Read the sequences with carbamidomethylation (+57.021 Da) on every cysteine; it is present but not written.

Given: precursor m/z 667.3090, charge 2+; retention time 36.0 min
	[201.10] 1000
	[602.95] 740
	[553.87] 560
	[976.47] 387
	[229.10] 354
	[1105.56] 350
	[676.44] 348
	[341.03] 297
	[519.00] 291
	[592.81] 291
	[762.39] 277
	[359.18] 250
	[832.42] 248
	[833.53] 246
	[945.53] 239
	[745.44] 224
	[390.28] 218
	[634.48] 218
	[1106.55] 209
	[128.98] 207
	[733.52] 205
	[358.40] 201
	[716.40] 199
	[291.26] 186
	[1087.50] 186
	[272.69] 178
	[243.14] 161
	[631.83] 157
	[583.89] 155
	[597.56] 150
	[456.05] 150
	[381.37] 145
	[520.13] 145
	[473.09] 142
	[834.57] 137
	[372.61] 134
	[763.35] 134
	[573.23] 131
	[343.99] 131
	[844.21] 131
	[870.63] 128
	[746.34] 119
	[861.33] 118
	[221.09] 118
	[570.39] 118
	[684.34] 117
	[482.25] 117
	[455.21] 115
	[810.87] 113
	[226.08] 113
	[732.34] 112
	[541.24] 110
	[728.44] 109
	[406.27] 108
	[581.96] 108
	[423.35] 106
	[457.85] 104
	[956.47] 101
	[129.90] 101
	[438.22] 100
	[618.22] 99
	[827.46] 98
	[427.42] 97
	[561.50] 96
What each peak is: 291.26 (y3), 390.28 (y4), 634.48 (y6), 762.39 (y7), 861.33 (y8), 976.47 (y9), 1105.56 (y10), 229.10 (b2), 358.40 (b3), 473.09 (b4), 1087.50 (y10-H2O), 455.21 (b4-H2O), 201.10 (a2), 763.35 (y7 isotope), 1106.55 (y10 isotope)
Peptide candidates:
1) DLEDVQDEVSGK 0.99
Chemical formula: C54H88N14O25; Calculated monoisotopic mass: 1332.6045 Da; Error: -0.8 ppm; Share of listed intensity explained: 32%; Backbone bonds with an ion: 7 of 11

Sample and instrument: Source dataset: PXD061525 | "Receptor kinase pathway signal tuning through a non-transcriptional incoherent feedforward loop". The sample was sourced from Arabidopsis thaliana. Sample details: treatment: CLE45 peptide; material: roots; dose: 20 nM; time: 3 h treatment; extract: anti-GFP immunoprecipitate, gel lane 15-250 kDa. The digesting enzyme was trypsin. Note that the instrument was Orbitrap Fusion. Low-resolution MS/MS; allow 0.5 m/z on fragment masses.